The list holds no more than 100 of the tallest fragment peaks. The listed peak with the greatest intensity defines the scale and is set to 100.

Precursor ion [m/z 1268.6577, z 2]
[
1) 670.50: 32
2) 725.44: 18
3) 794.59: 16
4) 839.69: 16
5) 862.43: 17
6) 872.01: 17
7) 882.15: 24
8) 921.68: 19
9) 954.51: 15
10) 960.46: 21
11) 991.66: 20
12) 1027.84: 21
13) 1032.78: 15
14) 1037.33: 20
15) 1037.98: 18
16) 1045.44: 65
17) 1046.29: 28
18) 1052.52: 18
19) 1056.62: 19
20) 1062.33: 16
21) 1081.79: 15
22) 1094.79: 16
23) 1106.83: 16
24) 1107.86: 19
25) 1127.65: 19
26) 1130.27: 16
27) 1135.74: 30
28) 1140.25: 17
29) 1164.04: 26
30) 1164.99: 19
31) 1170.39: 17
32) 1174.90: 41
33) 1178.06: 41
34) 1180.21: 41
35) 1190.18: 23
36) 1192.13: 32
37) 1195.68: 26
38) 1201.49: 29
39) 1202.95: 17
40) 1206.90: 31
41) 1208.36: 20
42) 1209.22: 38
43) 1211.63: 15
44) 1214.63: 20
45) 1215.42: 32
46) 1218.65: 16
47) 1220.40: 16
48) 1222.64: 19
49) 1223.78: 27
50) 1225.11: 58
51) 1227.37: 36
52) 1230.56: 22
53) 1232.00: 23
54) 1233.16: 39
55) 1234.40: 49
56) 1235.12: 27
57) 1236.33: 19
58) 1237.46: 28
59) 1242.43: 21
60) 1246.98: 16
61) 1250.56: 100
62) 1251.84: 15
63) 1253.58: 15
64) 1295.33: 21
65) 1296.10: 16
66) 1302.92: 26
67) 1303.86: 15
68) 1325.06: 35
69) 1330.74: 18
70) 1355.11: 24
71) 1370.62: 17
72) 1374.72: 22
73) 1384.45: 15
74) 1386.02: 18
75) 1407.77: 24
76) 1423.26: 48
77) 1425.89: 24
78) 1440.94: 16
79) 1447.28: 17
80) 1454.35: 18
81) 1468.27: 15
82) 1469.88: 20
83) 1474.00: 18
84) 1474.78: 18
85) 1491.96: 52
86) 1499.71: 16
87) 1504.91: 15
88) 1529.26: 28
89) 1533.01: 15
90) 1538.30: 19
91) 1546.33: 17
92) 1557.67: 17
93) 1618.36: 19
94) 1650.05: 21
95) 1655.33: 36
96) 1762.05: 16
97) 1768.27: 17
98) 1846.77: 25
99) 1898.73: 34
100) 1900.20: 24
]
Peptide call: [Gln->pyro-Glu]-QSETQLVLYHDSAYVLSPYLVK
Confidence in the match: very likely
Also possible: n/a
Mods: cyclisation to pyroglutamate on the N-terminus
Formula: C118H178N26O36
Theoretical neutral mass: 2535.2897 Da
Precursor error: +4.4 ppm
Intensity explained: 10%
Cleavages seen: 5 of 21
Precursor neutral mass: 2535.301 Da
Stretches of unproven order: Q1-L6, H10-A13, Y14-K22
Labelled peaks:
m/z 1081.79: y9
m/z 1491.96: y13
m/z 1655.33: y14
m/z 1768.27: y15
m/z 670.50: b6
m/z 1045.44: b9
m/z 1046.29: b9 isotope

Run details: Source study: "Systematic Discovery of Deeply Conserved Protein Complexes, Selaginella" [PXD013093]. Species: Selaginella moellendorffii. Recorded for this sample: run type: fraction series; material: green tissue; extract: native protein extract, size exclusion chromatography; fraction: SEC fraction 04. Digestion protease: trypsin. Instrument of acquisition: Orbitrap Fusion Lumos. Low-resolution MS/MS; allow 0.5 m/z on fragment masses.